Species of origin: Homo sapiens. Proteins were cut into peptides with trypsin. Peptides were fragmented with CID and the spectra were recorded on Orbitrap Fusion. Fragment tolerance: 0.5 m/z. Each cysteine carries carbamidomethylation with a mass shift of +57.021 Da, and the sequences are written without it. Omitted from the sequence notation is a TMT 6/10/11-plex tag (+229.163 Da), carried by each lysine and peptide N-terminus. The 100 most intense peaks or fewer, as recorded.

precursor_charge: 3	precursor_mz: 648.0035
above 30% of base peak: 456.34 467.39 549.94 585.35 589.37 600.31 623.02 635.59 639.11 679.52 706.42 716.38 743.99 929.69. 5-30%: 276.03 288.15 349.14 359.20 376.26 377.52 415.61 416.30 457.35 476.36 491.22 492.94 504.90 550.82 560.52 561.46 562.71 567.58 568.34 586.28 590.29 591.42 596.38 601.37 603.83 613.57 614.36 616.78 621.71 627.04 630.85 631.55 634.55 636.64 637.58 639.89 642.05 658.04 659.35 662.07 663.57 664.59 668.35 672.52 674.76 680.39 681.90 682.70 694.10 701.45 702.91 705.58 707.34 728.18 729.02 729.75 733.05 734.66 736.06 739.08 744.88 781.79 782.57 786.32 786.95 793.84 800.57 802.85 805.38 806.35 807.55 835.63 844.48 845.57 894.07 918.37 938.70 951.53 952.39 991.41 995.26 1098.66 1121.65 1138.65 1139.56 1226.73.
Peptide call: SVFTSSLFQMEPSPR
Certainty: very high
PTMs: only the fixed ones
Theoretical neutral mass: 1940.9869 Da
Mass error: +0.9 ppm
Share of listed intensity explained: 30%
From protein: Rho GTPase-activating protein 31 (ARHGAP31, Q2M1Z3)
Order not fixed by the main ion series: S1-V2, F3-S5, S6-L7, S13-R15
Assignments: y3 at 359.20 | y4 at 456.34 | y5 at 585.35 | y6 at 716.38 | y7 at 844.48 | y10²⁺ at 596.38 | b2 at 416.30 | b7 at 951.53 | b7²⁺ at 476.36 | b8 at 1098.66 | b8²⁺ at 549.94 | b9 at 1226.73 | b10²⁺ at 679.52 | b11²⁺ at 743.99 | b7-H2O²⁺ at 467.39 | p-H2O³⁺ at 642.05 | y4+i at 457.35 | y5+i at 586.28 | y7+i at 845.57